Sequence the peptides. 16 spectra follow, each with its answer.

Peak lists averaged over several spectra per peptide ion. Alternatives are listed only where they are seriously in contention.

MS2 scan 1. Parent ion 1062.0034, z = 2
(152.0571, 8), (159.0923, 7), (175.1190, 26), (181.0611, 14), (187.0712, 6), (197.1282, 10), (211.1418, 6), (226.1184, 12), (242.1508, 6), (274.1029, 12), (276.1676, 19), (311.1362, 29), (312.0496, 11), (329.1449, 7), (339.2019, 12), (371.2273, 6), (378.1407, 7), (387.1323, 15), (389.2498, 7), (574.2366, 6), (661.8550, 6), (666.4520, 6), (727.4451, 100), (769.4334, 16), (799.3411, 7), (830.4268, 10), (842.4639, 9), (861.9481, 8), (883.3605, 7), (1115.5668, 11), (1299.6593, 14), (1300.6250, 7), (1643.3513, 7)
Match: ESGMLELTM(ox)TGDDPQLITR [high, 90%]
Mods: oxidation on M9
Residues the ladder does not order: E1-G3, M4-M9, T10-D12, P14-L16
Fragment assignments:
175.1190	y1+
226.1184	internal PQ
242.1508	internal QL
274.1029	b3+
276.1676	y2+
339.2019	internal PQL
387.1323	b4-H2O+
389.2498	y3+
727.4451	y6+
842.4639	y7+
1115.5668	y10+
1299.6593	y12-CH4SO+

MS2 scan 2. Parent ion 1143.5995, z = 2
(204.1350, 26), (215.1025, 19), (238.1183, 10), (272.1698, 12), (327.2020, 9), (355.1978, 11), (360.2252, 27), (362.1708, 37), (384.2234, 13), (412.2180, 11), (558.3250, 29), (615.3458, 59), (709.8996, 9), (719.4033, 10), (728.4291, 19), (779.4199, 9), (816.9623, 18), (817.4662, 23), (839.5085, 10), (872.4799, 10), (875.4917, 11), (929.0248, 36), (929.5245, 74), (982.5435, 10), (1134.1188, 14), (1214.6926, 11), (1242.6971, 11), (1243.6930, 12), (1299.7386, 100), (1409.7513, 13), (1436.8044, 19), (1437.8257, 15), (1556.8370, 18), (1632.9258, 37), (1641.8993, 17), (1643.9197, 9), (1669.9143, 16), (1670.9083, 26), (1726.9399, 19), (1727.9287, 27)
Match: DVFYQ(deam)PVHPYSIGLLNAVPR [high, 90%]
Mods: deamidation on Q5
Residues the ladder does not order: D1-V2, Y4-Q5, P6-V7, P9-I12, G13-V18, P19-R20
Fragment assignments:
215.1025	b2+
272.1698	y2+
362.1708	b3+
709.8996	y13-H2O++
816.9623	y15++
817.4662	y15++ isotope
839.5085	y8+
872.4799	y16-H2O++
1299.7386	y12+
1436.8044	y13+
1437.8257	y13+ isotope
1632.9258	y15+

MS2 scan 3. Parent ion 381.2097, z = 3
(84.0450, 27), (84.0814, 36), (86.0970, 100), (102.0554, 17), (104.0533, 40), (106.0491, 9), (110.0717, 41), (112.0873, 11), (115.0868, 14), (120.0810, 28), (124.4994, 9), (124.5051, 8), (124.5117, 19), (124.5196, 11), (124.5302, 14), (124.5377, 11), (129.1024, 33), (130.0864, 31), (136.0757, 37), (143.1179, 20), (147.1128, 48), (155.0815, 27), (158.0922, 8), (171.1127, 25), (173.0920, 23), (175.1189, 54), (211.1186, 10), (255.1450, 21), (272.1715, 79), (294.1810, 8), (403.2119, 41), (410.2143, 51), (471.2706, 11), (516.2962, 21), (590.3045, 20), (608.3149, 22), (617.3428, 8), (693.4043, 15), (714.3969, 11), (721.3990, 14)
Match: EAARPTLMPR [very high, 99%]
Mods: none
Residues the ladder does not order: E1-A2, A3-R4
Fragment assignments:
84.0450	imm E-H2O
86.0970	imm L/I
102.0554	a1+
104.0533	imm M
112.0873	imm R-NH3
158.0922	y1-NH3+
173.0920	a2+
175.1189	y1+
255.1450	y2-NH3+
272.1715	y2+
403.2119	y3+
410.2143	b4-H2O+
471.2706	y8++
516.2962	y4+
608.3149	b6-H2O+
617.3428	y5+
714.3969	y6+
721.3990	b7-H2O+

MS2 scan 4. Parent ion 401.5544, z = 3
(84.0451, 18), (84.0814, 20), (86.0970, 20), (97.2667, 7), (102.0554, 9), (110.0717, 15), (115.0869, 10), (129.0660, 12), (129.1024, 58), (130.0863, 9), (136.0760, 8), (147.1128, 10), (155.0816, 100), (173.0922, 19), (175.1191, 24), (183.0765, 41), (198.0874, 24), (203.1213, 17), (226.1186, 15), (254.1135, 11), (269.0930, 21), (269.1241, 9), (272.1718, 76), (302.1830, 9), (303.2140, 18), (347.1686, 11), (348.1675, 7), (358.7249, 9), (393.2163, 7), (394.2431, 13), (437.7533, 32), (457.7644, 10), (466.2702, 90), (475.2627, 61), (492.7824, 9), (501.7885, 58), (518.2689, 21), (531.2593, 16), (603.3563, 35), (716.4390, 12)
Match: EAAGSALKGDRK [very high, 99%]
Mods: none
Residues the ladder does not order: E1-A2, G4-S5, G9-D10
Fragment assignments:
84.0451	imm E-H2O
84.0814	imm K-NH3
86.0970	imm L/I
102.0554	a1+
129.0660	internal AG
129.1024	y1-H2O+
130.0863	y1-NH3+
147.1128	y1+
173.0922	a2+
183.0765	b2-H2O+
254.1135	b3-H2O+
302.1830	y5++
303.2140	y2+
358.7249	y6++
394.2431	y7++
466.2702	y9++
475.2627	y4+
492.7824	y10-H2O++
501.7885	y10++
603.3563	y5+
716.4390	y6+

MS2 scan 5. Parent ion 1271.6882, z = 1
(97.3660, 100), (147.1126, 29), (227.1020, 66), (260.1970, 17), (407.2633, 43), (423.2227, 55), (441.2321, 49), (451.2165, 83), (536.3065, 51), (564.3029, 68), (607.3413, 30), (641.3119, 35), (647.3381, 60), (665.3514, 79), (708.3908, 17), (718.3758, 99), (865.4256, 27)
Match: E(pyro)LPELTAEFIK [very high, 99%]
Mods: cyclisation to pyroglutamate on E1
Residues the ladder does not order: E1-E4
Fragment assignments:
147.1126	y1+
227.1020	internal PE
260.1970	y2+
407.2633	y3+
423.2227	a4+
441.2321	internal PELT
451.2165	b4+
536.3065	y4+
564.3029	b5+
607.3413	y5+
641.3119	internal PELTAE
647.3381	b6-H2O+
665.3514	b6+
708.3908	y6+
718.3758	b7-H2O+
865.4256	b8+

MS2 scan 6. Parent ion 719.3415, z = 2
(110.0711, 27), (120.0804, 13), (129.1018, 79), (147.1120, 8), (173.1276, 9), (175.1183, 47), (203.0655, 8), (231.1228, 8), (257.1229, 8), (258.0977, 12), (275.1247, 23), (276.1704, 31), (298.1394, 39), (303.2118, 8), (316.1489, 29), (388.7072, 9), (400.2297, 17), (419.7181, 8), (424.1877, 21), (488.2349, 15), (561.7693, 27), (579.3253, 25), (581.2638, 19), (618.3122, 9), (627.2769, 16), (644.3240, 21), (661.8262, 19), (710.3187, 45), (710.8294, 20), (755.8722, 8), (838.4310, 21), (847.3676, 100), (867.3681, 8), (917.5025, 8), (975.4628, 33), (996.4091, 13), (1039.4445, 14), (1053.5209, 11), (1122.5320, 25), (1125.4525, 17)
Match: DSIFKHEYQDR [very high, 99%]
Mods: none
Residues the ladder does not order: H6-E7, Y8-D10
Fragment assignments:
110.0711	imm H
120.0804	imm F
175.1183	y1+
203.0655	b2+
276.1704	internal FK
298.1394	b3-H2O+
316.1489	b3+
424.1877	y6++
488.2349	y7++
561.7693	y8++
581.2638	y4+
618.3122	y9++
661.8262	y10++
710.8294	p-NH3++
847.3676	y6+
975.4628	y7+
1122.5320	y8+

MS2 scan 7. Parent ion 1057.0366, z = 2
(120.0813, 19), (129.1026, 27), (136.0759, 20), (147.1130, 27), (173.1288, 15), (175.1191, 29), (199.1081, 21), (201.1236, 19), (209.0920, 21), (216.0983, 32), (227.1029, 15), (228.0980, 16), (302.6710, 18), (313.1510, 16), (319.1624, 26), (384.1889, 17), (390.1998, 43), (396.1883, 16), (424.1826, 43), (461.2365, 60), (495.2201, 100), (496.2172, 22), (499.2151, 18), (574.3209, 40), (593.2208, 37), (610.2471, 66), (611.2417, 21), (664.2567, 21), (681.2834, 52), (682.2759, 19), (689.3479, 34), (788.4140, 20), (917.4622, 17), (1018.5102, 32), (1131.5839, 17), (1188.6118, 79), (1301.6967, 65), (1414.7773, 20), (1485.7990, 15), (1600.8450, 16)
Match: EPTNADAILGLTEVDIAAGDK [very high, 99%]
Mods: none
Residues the ladder does not order: E1-P2, T3-A5, D6-A7, G19-D20
Fragment assignments:
129.1026	y1-H2O+
147.1130	y1+
199.1081	a2+
209.0920	b2-H2O+
216.0983	internal TN
227.1029	b2+
313.1510	internal PTN
319.1624	y3+
384.1889	internal PTNA
390.1998	y4+
424.1826	b4-H2O+
461.2365	y5+
495.2201	b5-H2O+
496.2172	b5-H2O+ isotope
499.2151	internal PTNAD
574.3209	y6+
610.2471	b6-H2O+
611.2417	b6-H2O+ isotope
681.2834	b7-H2O+
682.2759	b7-NH3+
689.3479	y7+
788.4140	y8+
917.4622	y9+
1018.5102	y10+
1131.5839	y11+
1188.6118	y12+
1301.6967	y13+
1414.7773	y14+
1600.8450	y16+

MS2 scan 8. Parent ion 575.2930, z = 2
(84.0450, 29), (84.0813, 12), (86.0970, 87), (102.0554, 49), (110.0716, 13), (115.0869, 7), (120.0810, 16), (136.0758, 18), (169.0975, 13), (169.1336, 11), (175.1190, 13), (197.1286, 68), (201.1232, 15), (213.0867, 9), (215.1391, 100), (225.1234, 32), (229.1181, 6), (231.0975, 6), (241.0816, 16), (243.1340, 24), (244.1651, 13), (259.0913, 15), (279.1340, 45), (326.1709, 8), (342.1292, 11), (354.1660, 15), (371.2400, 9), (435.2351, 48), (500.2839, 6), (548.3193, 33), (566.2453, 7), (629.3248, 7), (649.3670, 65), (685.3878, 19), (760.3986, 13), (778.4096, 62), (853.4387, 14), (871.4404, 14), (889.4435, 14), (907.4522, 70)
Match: ELEETIRPY [very high, 99%]
Mods: none
Residues the ladder does not order: E1-L2, P8-Y9
Fragment assignments:
84.0450	imm E-H2O
86.0970	imm L/I
102.0554	a1+
136.0758	imm Y
213.0867	internal ET-H2O
215.1391	a2+
225.1234	b2-H2O+
231.0975	internal ET
241.0816	internal EE-H2O
243.1340	b2+
259.0913	internal EE
279.1340	y2+
354.1660	b3-H2O+
371.2400	internal TIR
435.2351	y3+
500.2839	internal ETIR
548.3193	y4+
649.3670	y5+
760.3986	y6-H2O+
778.4096	y6+
853.4387	b7-H2O+
889.4435	y7-H2O+
907.4522	y7+

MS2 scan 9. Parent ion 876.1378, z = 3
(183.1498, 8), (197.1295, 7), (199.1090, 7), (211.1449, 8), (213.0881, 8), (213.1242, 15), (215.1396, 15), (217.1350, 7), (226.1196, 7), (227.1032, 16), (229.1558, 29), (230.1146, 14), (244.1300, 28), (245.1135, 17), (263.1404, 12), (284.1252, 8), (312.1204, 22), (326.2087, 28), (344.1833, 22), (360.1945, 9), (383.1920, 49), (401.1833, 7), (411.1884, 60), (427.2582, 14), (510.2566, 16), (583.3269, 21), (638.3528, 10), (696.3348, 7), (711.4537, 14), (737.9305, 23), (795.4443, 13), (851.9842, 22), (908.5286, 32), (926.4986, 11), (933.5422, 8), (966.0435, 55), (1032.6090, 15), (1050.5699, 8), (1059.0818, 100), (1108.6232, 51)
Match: E(pyro)EAVVWDILDEVIREHPVLLNR [high, 90%]
Mods: cyclisation to pyroglutamate on E1
Residues the ladder does not order: E1-A3, E11-H16, P17-R22
Fragment assignments:
197.1295	internal PV
213.0881	a2+
284.1252	a3+
312.1204	b3+
383.1920	a4+
401.1833	internal VWD
411.1884	b4+
510.2566	b5+
696.3348	b6+
711.4537	y6+
737.9305	y12++
795.4443	y13++
851.9842	y14++
908.5286	y15++
966.0435	y16++
1050.5699	y17-NH3++
1059.0818	y17++
1108.6232	y18++

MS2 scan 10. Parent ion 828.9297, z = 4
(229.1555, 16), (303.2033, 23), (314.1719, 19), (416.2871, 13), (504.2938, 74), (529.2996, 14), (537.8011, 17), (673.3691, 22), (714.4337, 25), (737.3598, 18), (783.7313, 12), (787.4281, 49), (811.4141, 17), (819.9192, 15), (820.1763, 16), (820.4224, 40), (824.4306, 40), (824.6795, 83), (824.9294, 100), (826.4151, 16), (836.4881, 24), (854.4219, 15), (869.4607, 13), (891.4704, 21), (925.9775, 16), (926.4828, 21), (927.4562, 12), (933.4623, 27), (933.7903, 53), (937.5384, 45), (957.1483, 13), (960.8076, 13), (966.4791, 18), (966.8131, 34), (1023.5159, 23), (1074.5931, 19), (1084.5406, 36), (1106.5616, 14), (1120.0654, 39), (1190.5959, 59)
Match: EGRVPLHTLRADIDYNTSEAHTTYGVIGVK [high, 90%]
Mods: none
Residues the ladder does not order: E1-D12, I13-D14, Y15-N16, T17-E19, T23-G25, G28-K30
Fragment assignments:
229.1555	y2-NH3+
303.2033	y3+
416.2871	y4+
537.8011	y10++
673.3691	b12++
787.4281	b14++
824.4306	p-H2O++++
824.6795	p-NH3++++
824.9294	p-NH3++++ isotope
826.4151	b22+++
836.4881	y8+
925.9775	b16++
926.4828	b16++ isotope
933.4623	b25+++
933.7903	b25+++ isotope
937.5384	y9+
966.4791	b26+++
966.8131	b26+++ isotope
1074.5931	y10+
1084.5406	b19++
1120.0654	b20++

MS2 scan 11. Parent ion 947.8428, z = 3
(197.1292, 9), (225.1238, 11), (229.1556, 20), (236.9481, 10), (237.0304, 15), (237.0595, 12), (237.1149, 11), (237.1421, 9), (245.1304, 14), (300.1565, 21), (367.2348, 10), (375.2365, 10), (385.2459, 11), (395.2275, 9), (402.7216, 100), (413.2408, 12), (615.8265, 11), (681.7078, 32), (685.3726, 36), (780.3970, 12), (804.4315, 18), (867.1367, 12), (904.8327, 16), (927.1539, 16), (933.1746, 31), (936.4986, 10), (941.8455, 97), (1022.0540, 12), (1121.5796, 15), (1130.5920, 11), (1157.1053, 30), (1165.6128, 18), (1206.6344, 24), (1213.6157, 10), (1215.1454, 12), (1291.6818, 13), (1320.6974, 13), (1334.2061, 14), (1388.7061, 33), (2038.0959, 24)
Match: ELGLVATDTLRLPMTPITDSGRETVR [high, 90%]
Mods: none
Residues the ladder does not order: A6-D8, T9-L12, P13-T15, P16-D19, S20-E23, T24-V25
Fragment assignments:
225.1238	b2-H2O+
300.1565	b3+
375.2365	y3+
385.2459	a4+
395.2275	b4-H2O+
402.7216	y7++
413.2408	b4+
615.8265	y11++
780.3970	y14++
804.4315	y7+
867.1367	y24+++
904.8327	y25+++
941.8455	p-H2O+++
1022.0540	y18++
1121.5796	y20-NH3++
1157.1053	y21-NH3++
1165.6128	y21++
1206.6344	y22-NH3++
1213.6157	y11-NH3+
1215.1454	y22++
1291.6818	y24-NH3++
1334.2061	b25++
2038.0959	b19+

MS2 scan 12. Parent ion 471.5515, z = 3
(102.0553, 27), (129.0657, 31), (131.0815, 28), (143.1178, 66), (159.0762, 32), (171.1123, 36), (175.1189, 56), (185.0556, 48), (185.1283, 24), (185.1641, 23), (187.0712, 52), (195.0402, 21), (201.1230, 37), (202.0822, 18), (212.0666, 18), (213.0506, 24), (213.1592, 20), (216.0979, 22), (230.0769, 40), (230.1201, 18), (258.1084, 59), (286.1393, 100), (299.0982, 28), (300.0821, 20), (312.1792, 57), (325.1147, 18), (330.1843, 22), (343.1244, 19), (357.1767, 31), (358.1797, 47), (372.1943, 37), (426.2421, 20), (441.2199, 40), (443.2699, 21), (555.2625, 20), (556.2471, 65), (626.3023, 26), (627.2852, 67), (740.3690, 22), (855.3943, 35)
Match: DNSAGLDLAN(deam)EHR [very high, 99%]
Mods: deamidation on N10
Residues the ladder does not order: D1-N2, S3-L6
Fragment assignments:
102.0553	imm E
175.1189	y1+
202.0822	a2+
212.0666	b2-H2O+
213.0506	b2-NH3+
216.0979	internal SAG
230.0769	b2+
286.1393	internal GLD
299.0982	b3-H2O+
300.0821	b3-NH3+
312.1792	y2+
357.1767	internal AGLD
441.2199	y3+
556.2471	y4+
627.2852	y5+
740.3690	y6+
855.3943	y7+

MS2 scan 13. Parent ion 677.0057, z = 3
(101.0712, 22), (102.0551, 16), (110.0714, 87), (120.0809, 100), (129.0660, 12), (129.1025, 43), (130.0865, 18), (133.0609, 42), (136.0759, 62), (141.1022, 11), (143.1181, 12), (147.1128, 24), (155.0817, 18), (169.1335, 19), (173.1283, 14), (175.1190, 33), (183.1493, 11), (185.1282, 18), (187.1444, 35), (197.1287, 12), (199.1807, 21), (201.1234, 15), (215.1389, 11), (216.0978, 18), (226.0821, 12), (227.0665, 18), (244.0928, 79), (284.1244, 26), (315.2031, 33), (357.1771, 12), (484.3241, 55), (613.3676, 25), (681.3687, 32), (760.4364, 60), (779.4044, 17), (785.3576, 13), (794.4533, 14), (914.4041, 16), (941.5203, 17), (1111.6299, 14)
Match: DQLN(deam)PGEYGLFLGTAHPAK [very high, 99%]
Mods: deamidation on N4
Residues the ladder does not order: D1-Q2, P5-Y8, G9-L10, G13-H16, P17-A18
Fragment assignments:
101.0712	imm Q
102.0551	imm E
110.0714	imm H
120.0809	imm F
129.1025	y1-H2O+
130.0865	y1-NH3+
136.0759	imm Y
147.1128	y1+
155.0817	internal PG
201.1234	y2-NH3+
216.0978	a2+
226.0821	b2-H2O+
227.0665	b2-NH3+
244.0928	b2+
284.1244	internal PGE
315.2031	y3+
357.1771	b3+
681.3687	y7+
779.4044	y15++
794.4533	y8+
941.5203	y9+
1111.6299	y11+

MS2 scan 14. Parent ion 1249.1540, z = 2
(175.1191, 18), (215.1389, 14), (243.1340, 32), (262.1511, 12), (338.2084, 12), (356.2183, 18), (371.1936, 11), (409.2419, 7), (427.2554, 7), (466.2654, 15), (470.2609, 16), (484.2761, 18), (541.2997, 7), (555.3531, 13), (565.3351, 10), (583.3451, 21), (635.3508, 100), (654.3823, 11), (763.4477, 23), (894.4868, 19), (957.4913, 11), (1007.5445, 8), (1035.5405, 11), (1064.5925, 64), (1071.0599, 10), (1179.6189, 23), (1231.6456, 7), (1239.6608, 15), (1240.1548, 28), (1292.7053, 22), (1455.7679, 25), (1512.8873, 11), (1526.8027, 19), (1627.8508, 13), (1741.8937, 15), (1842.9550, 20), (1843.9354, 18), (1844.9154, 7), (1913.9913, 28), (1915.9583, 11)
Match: ELLAGVATN(deam)TAYLDGLMKPYLSR [very high, 99%]
Mods: deamidation on N9
Residues the ladder does not order: E1-L2, T8-N9, G15-L16, P19-L21
Fragment assignments:
175.1191	y1+
215.1389	a2+
243.1340	b2+
262.1511	y2+
338.2084	b3-H2O+
356.2183	b3+
409.2419	b4-H2O+
427.2554	b4+
466.2654	b5-H2O+
484.2761	b5+
555.3531	a6+
565.3351	b6-H2O+
583.3451	b6+
635.3508	y5+
654.3823	b7+
763.4477	y6+
894.4868	y7+
1064.5925	y9+
1179.6189	y10+
1240.1548	p-H2O++
1292.7053	y11+
1455.7679	y12+
1526.8027	y13+
1627.8508	y14+
1843.9354	y16+
1844.9154	y16+ isotope

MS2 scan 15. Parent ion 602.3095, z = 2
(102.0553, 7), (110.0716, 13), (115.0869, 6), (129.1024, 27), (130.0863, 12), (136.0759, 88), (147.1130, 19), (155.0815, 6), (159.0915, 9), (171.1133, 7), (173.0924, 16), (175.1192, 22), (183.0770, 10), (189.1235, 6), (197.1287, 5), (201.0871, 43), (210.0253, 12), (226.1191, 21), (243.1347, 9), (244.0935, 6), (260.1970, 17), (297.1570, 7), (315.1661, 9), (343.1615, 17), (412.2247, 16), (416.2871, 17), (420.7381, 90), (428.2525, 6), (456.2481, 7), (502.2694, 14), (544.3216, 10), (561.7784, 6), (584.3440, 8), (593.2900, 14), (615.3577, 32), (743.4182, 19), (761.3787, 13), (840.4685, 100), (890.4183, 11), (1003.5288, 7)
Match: EAYPQAQLQR [very high, 99%]
Mods: none
Residues the ladder does not order: E1-A2, Q7-Q9
Fragment assignments:
102.0553	a1+
136.0759	imm Y
173.0924	a2+
175.1192	y1+
183.0770	b2-H2O+
201.0871	b2+
226.1191	internal PQ
297.1570	internal PQA
412.2247	y7-NH3++
420.7381	y7++
502.2694	y8++
544.3216	y4+
615.3577	y5+
743.4182	y6+
840.4685	y7+
1003.5288	y8+

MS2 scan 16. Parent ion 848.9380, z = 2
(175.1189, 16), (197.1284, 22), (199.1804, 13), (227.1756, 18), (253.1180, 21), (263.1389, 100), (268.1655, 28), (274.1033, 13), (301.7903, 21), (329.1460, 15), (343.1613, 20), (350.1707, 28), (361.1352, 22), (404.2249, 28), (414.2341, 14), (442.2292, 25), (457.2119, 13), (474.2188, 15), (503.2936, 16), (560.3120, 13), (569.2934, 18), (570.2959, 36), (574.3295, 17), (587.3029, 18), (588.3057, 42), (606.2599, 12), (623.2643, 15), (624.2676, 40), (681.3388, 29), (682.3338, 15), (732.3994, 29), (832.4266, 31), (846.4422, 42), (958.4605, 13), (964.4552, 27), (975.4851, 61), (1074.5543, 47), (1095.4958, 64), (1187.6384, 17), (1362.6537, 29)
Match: E(pyro)MPVAIVENGTAVTQR [very high, 99%]
Mods: cyclisation to pyroglutamate on E1
Residues the ladder does not order: E1-A5, G10-T11, T14-Q15
Fragment assignments:
175.1189	y1+
268.1655	internal PVA
343.1613	internal VEN
404.2249	y3+
503.2936	y4+
574.3295	y5+
732.3994	y7+
846.4422	y8+
958.4605	y9-NH3+
975.4851	y9+
1074.5543	y10+
1187.6384	y11+

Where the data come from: The sample is from Escherichia coli. Acquired with HCD fragmentation.